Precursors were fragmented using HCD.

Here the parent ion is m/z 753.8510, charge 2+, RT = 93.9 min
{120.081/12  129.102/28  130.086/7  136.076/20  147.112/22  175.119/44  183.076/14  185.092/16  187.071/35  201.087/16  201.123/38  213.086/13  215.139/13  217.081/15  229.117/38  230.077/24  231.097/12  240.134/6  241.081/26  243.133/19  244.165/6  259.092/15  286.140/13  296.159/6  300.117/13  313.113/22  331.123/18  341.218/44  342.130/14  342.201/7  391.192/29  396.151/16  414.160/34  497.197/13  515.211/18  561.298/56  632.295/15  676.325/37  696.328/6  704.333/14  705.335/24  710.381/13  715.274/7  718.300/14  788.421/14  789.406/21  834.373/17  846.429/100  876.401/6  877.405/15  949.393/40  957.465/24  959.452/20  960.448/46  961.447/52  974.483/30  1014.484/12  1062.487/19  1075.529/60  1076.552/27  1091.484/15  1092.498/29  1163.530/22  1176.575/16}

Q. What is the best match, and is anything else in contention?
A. (carb)-GETTTQGLDGLSER
Probability correct: 0.99

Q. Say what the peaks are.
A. 846.429 y8 | 1075.529 y10 | 561.298 y5 | 175.119 y1 | 676.325 y6 | 414.160 b4-H2O | 974.483 y9 | 391.192 y3 | 230.077 b2 | 957.465 y9-NH3 | 313.113 b3-H2O | 789.406 y7 | 331.123 b3 | 515.211 b5-H2O | 1176.575 y11 | 718.300 b7 | 286.140 int GLD

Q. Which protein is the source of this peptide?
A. Fructose-bisphosphate aldolase C (ALDOC, P09972), residues 121 to 134; it is shared, with other genes numbering 1.

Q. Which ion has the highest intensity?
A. m/z 846.429 represents y8, namely the last 8 residues (GLDGLSER), charge 1+.

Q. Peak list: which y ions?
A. y1, y3, y5, y6, y7, y8, y9, y10 and y11.